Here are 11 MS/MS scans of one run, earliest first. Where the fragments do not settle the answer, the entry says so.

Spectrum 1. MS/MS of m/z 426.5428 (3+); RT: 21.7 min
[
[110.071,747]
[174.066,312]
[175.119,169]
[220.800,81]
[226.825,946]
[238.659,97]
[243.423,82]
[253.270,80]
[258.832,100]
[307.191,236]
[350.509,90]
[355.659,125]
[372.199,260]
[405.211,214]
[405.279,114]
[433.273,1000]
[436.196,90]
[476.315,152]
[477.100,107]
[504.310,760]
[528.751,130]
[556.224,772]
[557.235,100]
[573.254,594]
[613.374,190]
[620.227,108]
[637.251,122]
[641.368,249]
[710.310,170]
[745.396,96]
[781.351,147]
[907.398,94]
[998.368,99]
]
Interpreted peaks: no ion series assigned
Candidate: none found
Precursor neutral mass: 1276.607 Da

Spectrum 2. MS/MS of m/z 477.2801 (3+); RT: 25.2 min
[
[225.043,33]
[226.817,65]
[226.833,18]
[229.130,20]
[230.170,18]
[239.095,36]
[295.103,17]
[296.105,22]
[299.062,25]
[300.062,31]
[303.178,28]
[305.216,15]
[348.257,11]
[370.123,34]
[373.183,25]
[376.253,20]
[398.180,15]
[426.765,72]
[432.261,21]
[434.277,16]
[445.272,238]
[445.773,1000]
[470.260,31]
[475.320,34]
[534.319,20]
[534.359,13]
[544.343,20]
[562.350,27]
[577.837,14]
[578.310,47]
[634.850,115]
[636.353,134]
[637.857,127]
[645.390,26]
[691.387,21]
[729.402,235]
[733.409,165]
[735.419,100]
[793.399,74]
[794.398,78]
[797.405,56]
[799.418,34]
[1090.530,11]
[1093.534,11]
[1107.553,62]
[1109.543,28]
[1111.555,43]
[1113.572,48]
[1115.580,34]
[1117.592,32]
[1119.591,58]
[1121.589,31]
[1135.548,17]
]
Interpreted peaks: cleaved tag at 305.216, y5++ at 426.765, b2-H2O at 445.272, b5++ at 534.319, b6++ at 577.837, b3 at 578.310
Candidate: [+304.2071]-TGDK[+304.2071]GSTR 0.45
Precursor neutral mass: 1428.818 Da

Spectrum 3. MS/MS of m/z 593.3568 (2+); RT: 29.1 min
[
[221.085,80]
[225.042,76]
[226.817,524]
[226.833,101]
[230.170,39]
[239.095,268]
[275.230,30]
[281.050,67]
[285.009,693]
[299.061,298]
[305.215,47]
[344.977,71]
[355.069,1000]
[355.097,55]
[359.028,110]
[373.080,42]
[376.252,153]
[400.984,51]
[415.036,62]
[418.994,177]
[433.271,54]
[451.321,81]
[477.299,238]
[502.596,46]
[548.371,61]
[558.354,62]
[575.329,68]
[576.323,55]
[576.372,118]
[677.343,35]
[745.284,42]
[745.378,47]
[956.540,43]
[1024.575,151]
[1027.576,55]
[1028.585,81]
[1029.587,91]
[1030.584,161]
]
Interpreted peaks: no ion series assigned
Candidate: not identified
Precursor neutral mass: 1184.699 Da

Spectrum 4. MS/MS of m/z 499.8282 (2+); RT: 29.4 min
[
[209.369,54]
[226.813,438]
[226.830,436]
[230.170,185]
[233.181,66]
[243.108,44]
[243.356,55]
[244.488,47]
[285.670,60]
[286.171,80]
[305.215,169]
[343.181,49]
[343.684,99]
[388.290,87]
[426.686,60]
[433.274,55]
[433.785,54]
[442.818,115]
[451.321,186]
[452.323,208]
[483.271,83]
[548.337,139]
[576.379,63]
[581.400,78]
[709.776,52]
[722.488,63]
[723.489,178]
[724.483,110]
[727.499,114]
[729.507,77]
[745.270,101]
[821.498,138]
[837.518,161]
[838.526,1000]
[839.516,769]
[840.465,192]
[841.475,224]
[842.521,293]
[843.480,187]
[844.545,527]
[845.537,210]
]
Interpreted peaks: no ion series assigned
Candidate: no reliable match
Precursor neutral mass: 997.642 Da

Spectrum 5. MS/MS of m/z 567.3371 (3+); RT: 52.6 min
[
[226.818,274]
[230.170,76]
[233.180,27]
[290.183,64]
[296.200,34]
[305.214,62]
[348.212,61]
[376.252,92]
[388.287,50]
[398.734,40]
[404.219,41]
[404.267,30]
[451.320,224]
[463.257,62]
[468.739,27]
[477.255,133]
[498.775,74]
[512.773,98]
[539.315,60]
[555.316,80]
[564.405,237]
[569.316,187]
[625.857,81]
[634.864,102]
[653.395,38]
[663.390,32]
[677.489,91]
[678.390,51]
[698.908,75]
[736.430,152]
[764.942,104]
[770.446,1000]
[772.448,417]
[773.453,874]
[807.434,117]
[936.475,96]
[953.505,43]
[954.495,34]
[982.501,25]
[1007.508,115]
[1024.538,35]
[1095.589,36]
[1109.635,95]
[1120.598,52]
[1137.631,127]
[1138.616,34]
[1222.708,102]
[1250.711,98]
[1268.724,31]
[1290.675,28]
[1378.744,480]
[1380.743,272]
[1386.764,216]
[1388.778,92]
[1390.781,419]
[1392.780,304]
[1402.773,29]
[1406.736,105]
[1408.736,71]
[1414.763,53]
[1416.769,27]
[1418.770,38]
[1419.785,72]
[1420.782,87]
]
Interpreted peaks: no ion series assigned
Candidate: unknown
Precursor neutral mass: 1698.989 Da

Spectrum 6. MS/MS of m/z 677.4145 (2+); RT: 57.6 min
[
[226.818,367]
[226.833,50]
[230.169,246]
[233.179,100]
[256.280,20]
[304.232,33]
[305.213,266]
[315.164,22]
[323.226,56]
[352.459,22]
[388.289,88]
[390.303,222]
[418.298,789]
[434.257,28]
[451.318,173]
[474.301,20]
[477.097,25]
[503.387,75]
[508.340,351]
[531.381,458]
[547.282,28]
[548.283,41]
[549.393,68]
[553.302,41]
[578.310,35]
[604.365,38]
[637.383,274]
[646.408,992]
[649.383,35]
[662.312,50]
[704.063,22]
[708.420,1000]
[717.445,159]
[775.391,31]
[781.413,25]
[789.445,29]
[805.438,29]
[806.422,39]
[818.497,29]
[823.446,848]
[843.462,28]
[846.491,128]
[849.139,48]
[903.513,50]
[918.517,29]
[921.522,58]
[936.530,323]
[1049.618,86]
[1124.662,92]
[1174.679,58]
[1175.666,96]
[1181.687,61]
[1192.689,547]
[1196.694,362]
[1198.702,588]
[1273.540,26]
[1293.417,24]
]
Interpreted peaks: cleaved tag at 305.213, a1 at 390.303, b1 at 418.298, y1 at 451.318, a2 at 503.387, y2 at 508.340, b2 at 531.381, y3 at 637.383, b3 at 646.408, y4 at 708.420, b4 at 717.445, y5-H2O at 805.438, y5-NH3 at 806.422, a5 at 818.497, y5 at 823.446, b5 at 846.491, b6 at 903.513, y6-H2O at 918.517, y6 at 936.530
Candidate: [+304.2071]-IIDAEGK[+304.2071] 0.60
Precursor neutral mass: 1352.814 Da

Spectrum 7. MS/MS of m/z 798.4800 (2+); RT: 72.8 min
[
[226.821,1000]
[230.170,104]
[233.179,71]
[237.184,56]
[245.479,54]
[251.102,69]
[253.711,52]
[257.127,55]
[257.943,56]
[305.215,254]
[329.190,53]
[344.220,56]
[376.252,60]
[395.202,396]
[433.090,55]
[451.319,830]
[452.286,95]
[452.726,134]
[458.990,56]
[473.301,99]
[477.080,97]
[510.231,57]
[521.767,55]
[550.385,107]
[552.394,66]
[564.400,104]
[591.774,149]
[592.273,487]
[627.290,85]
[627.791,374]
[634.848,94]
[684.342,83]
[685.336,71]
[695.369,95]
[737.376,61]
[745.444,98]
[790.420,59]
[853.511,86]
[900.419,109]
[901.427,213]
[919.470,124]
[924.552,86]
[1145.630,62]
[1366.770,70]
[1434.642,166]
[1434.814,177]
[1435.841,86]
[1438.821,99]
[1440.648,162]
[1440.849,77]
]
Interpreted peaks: no ion series assigned
Candidate: unknown
Precursor neutral mass: 1594.945 Da

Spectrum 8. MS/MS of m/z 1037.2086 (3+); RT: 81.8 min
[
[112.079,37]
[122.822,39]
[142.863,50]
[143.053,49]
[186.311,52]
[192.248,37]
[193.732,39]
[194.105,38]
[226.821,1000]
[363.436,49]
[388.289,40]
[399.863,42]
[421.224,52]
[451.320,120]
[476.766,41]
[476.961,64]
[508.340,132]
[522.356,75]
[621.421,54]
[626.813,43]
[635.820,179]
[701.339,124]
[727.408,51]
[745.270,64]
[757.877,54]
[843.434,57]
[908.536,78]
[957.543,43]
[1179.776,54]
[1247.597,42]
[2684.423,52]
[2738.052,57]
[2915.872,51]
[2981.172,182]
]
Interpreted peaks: no ion series assigned
Candidate: no confident match
Precursor neutral mass: 3108.604 Da

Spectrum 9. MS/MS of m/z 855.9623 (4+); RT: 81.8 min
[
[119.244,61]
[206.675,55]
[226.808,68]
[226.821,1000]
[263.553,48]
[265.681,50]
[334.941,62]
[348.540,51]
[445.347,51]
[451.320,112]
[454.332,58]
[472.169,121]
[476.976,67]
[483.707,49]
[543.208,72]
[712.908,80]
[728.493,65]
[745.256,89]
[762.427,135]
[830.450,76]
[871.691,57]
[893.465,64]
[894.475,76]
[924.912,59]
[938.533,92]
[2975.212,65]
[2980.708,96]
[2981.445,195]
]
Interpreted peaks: no ion series assigned
Candidate: unknown
Precursor neutral mass: 3419.820 Da

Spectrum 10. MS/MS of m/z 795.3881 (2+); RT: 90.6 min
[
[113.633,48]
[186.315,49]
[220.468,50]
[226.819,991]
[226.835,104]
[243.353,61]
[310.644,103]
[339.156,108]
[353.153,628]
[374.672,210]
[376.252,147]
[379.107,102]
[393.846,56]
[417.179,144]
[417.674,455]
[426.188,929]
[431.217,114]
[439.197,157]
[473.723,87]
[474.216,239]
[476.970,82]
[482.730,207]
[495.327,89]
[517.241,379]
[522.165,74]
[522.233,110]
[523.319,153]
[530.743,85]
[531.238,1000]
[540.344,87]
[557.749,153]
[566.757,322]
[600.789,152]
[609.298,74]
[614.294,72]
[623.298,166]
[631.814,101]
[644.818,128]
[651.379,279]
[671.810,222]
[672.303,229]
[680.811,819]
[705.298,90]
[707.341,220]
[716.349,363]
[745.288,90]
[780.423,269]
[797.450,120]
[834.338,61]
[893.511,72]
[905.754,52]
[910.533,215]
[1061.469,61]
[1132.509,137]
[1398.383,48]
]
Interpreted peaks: no ion series assigned
Candidate: none found
Precursor neutral mass: 1588.762 Da

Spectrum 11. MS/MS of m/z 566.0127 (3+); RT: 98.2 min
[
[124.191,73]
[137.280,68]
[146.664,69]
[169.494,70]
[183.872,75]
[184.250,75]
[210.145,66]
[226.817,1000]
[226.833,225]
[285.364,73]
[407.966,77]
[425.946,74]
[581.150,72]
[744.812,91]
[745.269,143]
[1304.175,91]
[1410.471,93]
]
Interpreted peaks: no ion series assigned
Candidate: no confident match
Precursor neutral mass: 1695.016 Da

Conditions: The biological source of the sample is Bdellovibrio bacteriovorus HD100. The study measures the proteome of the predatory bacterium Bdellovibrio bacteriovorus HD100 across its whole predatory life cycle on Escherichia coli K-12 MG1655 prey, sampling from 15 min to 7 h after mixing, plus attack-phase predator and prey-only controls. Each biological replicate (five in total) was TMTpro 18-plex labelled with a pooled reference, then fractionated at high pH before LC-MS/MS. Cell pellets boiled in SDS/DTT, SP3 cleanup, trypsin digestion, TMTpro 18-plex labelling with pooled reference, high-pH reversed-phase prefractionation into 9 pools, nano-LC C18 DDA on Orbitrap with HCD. The sample: strain: HD100 and K-12 MG1655; material: cell pellet; genotype: wild type; medium: Ca/HEPES buffer. Digestion: trypsin. Acquired on Orbitrap Fusion Lumos.